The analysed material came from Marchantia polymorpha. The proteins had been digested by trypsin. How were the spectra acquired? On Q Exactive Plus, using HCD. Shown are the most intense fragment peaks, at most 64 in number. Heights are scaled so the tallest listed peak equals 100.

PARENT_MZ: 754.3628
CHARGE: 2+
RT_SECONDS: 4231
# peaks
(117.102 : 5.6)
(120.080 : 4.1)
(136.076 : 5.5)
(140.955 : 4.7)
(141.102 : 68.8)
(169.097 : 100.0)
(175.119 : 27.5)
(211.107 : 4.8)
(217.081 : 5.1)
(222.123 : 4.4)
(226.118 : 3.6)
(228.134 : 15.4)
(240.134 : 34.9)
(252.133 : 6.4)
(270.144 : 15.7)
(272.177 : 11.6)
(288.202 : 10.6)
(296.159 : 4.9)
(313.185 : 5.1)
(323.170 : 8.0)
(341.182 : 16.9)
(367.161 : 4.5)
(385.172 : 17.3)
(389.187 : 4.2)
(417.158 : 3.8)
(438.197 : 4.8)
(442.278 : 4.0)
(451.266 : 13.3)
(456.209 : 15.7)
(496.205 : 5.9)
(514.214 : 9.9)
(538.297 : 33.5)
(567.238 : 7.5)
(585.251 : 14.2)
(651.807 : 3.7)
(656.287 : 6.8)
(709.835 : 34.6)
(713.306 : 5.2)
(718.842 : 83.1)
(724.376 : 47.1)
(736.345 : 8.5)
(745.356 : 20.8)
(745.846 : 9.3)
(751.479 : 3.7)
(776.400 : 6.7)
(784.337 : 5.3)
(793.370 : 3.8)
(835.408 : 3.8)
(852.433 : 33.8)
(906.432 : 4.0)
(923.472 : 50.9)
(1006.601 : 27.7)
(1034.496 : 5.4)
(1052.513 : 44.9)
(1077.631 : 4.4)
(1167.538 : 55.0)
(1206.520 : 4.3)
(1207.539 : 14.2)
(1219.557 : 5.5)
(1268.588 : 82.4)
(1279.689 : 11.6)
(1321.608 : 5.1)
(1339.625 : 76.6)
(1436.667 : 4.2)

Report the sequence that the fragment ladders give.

The precursor has m/z 754.3628 and charge 2+, which gives a neutral mass of 1506.711 Da.

Here is the y series, read from the C-terminus and starting from water plus a proton (19.018):
y1 175.119: +156.101 = R
y2 288.202: +113.083 = L/I
y3 451.266: +163.064 = Y
y4 538.297: +87.031 = S
y5 724.376: +186.079 = W
y6 852.433: +128.057 = Q
y7 923.472: +71.039 = A
y8 1052.513: +129.041 = E
y9 1167.538: +115.025 = D
y10 1268.588: +101.050 = T
y11 1339.625: +71.037 = A
y12 1436.667: +97.042 = P
What is left from the last y ion to MH+: 71.05 = A

b-ion ladder, read starting at the N-terminus, from a single proton (1.007):
b2 169.097: +168.090 = tentatively A + P, order unknown
b3 240.134: +71.037 = A
b4 341.182: +101.048 = T
b5 456.209: +115.027 = D
b6 585.251: +129.042 = E
b7 656.287: +71.036 = A

The spectrum matches APATDEAQWSYLR, whose calculated mass is 1506.710 Da. The ladders do not distinguish L from I.

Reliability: confident, 99%
Peaks accounted for: b2+ 169.10, y12++ 718.84, y10+ 1268.59, y11+ 1339.63, a2+ 141.10, y9+ 1167.54, y7+ 923.47, y5+ 724.38, y8+ 1052.51, b3+ 240.13, y12-H2O++ 709.84, y6+ 852.43, y4+ 538.30, y1+ 175.12, prec-H2O++ 745.36, PATD internal 385.17, b4+ 341.18, b5+ 456.21, PAT internal 270.14, b6+ 585.25, y3+ 451.27, y2+ 288.20, PATDE internal 514.21, prec-NH3++ 745.85, b4-H2O+ 323.17, b6-H2O+ 567.24, b7+ 656.29, PAT-H2O internal 252.13, imm Y 136.08, y8-H2O+ 1034.50, y11-H2O+ 1321.61, a4+ 313.19, TD internal 217.08, b5-H2O+ 438.20, b3-H2O+ 222.12, y12+ 1436.67, y6-NH3+ 835.41, ATDE internal 417.16